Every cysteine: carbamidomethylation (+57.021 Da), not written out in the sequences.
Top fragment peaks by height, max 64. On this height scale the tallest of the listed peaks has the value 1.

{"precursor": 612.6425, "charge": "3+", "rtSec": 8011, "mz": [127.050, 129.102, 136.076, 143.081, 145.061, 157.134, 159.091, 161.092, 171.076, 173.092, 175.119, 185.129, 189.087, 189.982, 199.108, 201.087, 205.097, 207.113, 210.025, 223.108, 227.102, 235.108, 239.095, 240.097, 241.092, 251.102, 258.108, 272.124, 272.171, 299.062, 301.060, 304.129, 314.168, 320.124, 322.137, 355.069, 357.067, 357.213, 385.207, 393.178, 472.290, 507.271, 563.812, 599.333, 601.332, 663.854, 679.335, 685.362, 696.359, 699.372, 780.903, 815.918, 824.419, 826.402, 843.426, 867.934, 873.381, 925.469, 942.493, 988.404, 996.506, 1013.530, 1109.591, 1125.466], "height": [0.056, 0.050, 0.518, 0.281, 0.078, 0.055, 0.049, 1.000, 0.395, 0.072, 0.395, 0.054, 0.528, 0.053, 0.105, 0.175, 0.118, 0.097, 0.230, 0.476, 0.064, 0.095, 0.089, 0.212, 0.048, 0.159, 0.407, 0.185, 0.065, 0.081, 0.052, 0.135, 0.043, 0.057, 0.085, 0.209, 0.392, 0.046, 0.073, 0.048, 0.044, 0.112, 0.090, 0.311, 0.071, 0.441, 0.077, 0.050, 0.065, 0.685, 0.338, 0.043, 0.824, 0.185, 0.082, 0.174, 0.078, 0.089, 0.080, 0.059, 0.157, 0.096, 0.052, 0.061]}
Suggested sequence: TSSYAEALAVFYAMRR
Match confidence: secure, 99%
Other contenders: nothing close
Modified residues: none
Molecular formula: C82H126N22O24S
Precursor error: +1.1 ppm
Share of listed intensity explained: 76%
Cleavages seen: 12 of 15
Labelled peaks:
Imm-Y: 136.08
int AL-28: 157.13
a2: 161.09
b2-18: 171.08
int AE-28: 173.09
y1: 175.12
int AL: 185.13
b2: 189.09
int AE: 201.09
int YA-28: 207.11
int SY-28: 223.11
int YA: 235.11
int SY: 251.10
b3-18: 258.11
int AEA: 272.12
int SYA-18: 304.13
int EAL: 314.17
int SYA: 322.14
int AEAL: 385.21
y8^2+: 507.27
y9^2+: 563.81
y10^2+: 599.33
y11^2+: 663.85
y5-17: 679.34
y5: 696.36
y12^2+: 699.37
y13^2+: 780.90
y14^2+: 824.42
y6-17: 826.40
y6: 843.43
y15^2+: 867.93
y7-17: 925.47
y7: 942.49
y8-17: 996.51
y8: 1013.53
y9-17: 1109.59

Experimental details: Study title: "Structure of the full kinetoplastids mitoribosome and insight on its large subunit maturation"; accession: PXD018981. Organisms in this study: Leishmania tarentolae and Trypanosoma cruzi cruzi. Proteins were digested with trypsin. Measured on Q Exactive (HCD).